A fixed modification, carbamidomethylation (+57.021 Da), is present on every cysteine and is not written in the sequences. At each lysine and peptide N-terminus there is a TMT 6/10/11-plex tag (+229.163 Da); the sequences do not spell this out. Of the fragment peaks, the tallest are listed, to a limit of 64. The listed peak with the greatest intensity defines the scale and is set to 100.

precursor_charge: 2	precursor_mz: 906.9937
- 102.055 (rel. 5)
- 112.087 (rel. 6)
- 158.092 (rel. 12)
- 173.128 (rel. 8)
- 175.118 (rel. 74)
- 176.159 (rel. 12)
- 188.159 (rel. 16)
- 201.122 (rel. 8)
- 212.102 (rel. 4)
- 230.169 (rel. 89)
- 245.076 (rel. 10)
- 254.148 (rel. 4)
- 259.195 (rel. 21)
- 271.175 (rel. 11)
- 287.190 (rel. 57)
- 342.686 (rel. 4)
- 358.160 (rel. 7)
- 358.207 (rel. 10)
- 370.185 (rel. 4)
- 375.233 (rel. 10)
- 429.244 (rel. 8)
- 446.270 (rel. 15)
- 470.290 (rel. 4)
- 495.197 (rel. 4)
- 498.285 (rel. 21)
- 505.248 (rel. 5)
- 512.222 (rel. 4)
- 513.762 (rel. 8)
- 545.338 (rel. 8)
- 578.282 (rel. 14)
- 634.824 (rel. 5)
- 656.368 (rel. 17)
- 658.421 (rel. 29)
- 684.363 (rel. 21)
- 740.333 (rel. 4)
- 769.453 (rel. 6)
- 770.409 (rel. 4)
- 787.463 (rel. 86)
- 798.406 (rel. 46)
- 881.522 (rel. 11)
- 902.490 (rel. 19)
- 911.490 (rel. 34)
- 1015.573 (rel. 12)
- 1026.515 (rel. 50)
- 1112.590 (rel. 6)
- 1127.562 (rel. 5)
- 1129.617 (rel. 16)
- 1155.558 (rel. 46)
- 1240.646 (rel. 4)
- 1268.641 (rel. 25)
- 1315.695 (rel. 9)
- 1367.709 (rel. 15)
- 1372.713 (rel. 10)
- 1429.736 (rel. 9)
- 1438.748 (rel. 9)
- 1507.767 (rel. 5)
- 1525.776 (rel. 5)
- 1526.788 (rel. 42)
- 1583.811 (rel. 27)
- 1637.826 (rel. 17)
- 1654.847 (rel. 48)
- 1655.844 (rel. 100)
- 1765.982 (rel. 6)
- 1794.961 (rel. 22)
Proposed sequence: GPGGWNIDELVASLR (99%)
PTMs: only the fixed ones; Formula: C78[13C]4H130N21[15N]O24; Monoisotopic mass: 1811.9733 Da; Mass error: -0.2 ppm; Bond coverage: 14 of 14; Protein match: VWFA domain-containing protein (NEMVEDRAFT_v1g207953, A7S7E3); Species: Nematostella vectensis
Identified fragments:
- 102.055 (rel. 5) (imm. E)
- 112.087 (rel. 6) (imm. R-NH3)
- 158.092 (rel. 12) (y1-NH3+)
- 173.128 (rel. 8) (SL-CO internal)
- 175.118 (rel. 74) (y1+)
- 176.159 (rel. 12) (?)
- 188.159 (rel. 16) (?)
- 201.122 (rel. 8) (SL internal)
- 212.102 (rel. 4) (PGG internal)
- 230.169 (rel. 89) (intact tag)
- 245.076 (rel. 10) (DE internal)
- 254.148 (rel. 4) (?)
- 259.195 (rel. 21) (a1+)
- 271.175 (rel. 11) (y2-NH3+)
- 287.190 (rel. 57) (b1+)
- 342.686 (rel. 4) (?)
- 358.160 (rel. 7) (IDE internal)
- 358.207 (rel. 10) (y3-NH3+)
- 370.185 (rel. 4) (?)
- 375.233 (rel. 10) (y3+)
- 429.244 (rel. 8) (y4-NH3+)
- 446.270 (rel. 15) (y4+)
- 470.290 (rel. 4) (a4+)
- 495.197 (rel. 4) (?)
- 498.285 (rel. 21) (b4+)
- 505.248 (rel. 5) (?)
- 512.222 (rel. 4) (PGGWN internal)
- 513.762 (rel. 8) (?)
- 545.338 (rel. 8) (y5+)
- 578.282 (rel. 14) (?)
- 634.824 (rel. 5) (?)
- 656.368 (rel. 17) (a5+)
- 658.421 (rel. 29) (y6+)
- 684.363 (rel. 21) (b5+)
- 740.333 (rel. 4) (?)
- 769.453 (rel. 6) (y7-H2O+)
- 770.409 (rel. 4) (a6+)
- 787.463 (rel. 86) (y7+)
- 798.406 (rel. 46) (b6+)
- 881.522 (rel. 11) (?)
- 902.490 (rel. 19) (y8+)
- 911.490 (rel. 34) (b7+)
- 1015.573 (rel. 12) (y9+)
- 1026.515 (rel. 50) (b8+)
- 1112.590 (rel. 6) (y10-NH3+)
- 1127.562 (rel. 5) (a9+)
- 1129.617 (rel. 16) (y10+)
- 1155.558 (rel. 46) (b9+)
- 1240.646 (rel. 4) (a10+)
- 1268.641 (rel. 25) (b10+)
- 1315.695 (rel. 9) (y11+)
- 1367.709 (rel. 15) (b11+)
- 1372.713 (rel. 10) (y12+)
- 1429.736 (rel. 9) (y13+)
- 1438.748 (rel. 9) (b12+)
- 1507.767 (rel. 5) (b13-H2O+)
- 1525.776 (rel. 5) (b13+)
- 1526.788 (rel. 42) (y14+)
- 1583.811 (rel. 27) (?)
- 1637.826 (rel. 17) (?)
- 1654.847 (rel. 48) (?)
- 1655.844 (rel. 100) (?)
- 1765.982 (rel. 6) (?)
- 1794.961 (rel. 22) (?)

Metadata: Source species: Nematostella vectensis. Recorded for this sample: material: decellularized mesoglea (extracellular matrix). Digestion of the proteins employed trypsin. Spectra were acquired on Q Exactive.